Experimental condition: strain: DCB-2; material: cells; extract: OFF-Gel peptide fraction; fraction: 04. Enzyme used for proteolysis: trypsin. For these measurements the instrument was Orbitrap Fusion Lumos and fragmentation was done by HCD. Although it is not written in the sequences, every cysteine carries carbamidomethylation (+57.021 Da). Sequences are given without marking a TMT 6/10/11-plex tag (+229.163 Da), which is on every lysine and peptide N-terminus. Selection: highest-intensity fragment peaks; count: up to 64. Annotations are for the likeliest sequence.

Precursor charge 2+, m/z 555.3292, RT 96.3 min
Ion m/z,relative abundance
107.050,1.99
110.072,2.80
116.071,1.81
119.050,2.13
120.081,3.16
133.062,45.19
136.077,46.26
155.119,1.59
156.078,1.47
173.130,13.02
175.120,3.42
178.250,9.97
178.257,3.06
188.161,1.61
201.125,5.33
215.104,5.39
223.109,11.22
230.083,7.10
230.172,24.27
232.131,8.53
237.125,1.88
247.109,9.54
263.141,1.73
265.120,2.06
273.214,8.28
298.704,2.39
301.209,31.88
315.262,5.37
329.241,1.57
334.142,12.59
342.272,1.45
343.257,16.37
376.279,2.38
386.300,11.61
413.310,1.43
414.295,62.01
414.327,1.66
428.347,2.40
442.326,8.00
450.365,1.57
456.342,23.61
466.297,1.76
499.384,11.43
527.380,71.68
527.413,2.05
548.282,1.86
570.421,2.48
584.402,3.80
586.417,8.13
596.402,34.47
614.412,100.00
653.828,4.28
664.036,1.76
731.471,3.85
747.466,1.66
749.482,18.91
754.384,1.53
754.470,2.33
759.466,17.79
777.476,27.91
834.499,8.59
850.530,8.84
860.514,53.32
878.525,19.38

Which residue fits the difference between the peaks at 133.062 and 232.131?
The two peaks differ by 99.069; this matches valine (V), residue mass 99.068.

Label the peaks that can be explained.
{"y1 +N": 133.062, "y2 +V": 232.131, "b1 +A": 301.209, "b2 +L": 414.295, "b3 +L": 527.380, "b4 +S": 614.412, "b5 +Y": 777.476, "b6 +T": 878.525, "y2-NH3": 215.104, "b4-H2O": 596.402, "b5-H2O": 759.466, "b6-H2O": 860.514, "a1": 273.214, "a2": 386.300, "a3": 499.384, "a4": 586.417, "a5": 749.482, "a6": 850.530, "int. LS-CO": 173.130, "int. LS": 201.125, "int. YT-CO": 237.125, "int. YT-H2O": 247.109, "int. YT": 265.120, "Imm-Y": 136.077, "cleaved tag": 230.172}

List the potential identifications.
ALLSYTVN
ID confidence: very high, 99%

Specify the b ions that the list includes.
b1, b2, b3, b4, b5 and b6.

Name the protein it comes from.
Peptidoglycan-binding LysM (Dhaf_2273, B8FSU3), residues 221 to 228.